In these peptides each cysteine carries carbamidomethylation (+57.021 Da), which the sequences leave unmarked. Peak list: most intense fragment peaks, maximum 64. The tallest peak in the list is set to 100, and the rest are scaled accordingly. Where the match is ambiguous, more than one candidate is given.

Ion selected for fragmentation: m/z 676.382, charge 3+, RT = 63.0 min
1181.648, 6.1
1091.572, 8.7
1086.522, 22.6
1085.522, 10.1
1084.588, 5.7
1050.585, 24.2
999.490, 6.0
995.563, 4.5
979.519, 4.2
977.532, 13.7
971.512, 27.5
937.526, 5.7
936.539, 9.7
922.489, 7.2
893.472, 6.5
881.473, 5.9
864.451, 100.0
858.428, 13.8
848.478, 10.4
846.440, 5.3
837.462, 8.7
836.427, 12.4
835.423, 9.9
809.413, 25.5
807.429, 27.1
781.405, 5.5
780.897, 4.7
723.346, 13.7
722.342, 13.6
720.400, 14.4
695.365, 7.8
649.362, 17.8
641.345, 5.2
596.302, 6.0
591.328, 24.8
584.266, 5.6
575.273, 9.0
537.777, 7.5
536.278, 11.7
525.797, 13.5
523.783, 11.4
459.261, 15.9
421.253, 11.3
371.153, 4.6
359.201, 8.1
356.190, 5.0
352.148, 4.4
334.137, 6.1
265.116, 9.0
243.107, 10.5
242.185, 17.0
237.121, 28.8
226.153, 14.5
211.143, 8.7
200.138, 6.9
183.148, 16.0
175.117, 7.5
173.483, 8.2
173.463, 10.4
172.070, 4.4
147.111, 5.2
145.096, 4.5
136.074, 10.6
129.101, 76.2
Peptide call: IKPKPSADVNIGSALDFVR (99%)
Elemental formula: C91H151N25O27 | Theoretical neutral mass: 2026.1211 Da | Bond coverage: 11 of 18 | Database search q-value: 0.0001 | Source protein: Collagen alpha-3(VI) chain-like protein (ROHU_018803, A0A498NB91) | Taxon: Labeo rohita | Observed mass: 2026.124 Da | Residues whose order the peaks leave open: I1-K2, P3-K4, P5-V9, F17-V18
Explained peaks: 175.117 -> y1; 242.185 -> b2; 371.153 -> int PSAD; 421.253 -> y3; 525.797 -> b10^2+; 536.278 -> y4; 537.777 -> y10-NH3^2+; 584.266 -> int PSADVN; 596.302 -> int PKPSAD; 649.362 -> y5; 720.400 -> y6; 780.897 -> y15^2+; 781.405 -> y15^2+ iso1; 807.429 -> y7; 836.427 -> y16-NH3^2+; 846.440 -> y8-H2O; 864.451 -> y8; 893.472 -> y17^2+; 936.539 -> b9; 977.532 -> y9; 1050.585 -> b10; 1091.572 -> y10
Apparently also in the isolation window: TYSYLFSEPSR, 2+, precursor 675.32. Ions: 265.116 -> b2; 352.148 -> b3; 359.201 -> y3; 575.273 -> y5; 722.342 -> y6; 835.423 -> y7; 1085.522 -> y9

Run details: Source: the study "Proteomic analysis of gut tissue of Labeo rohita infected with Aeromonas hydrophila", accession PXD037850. Sample source (organism): Labeo rohita. Conditions of this sample: material: intestine tissue; treatment: vehicle (PBS injection); time: 48 hours post infection. Proteins were proteolysed with trypsin. Fragment spectra were generated by HCD and measured on Orbitrap Fusion.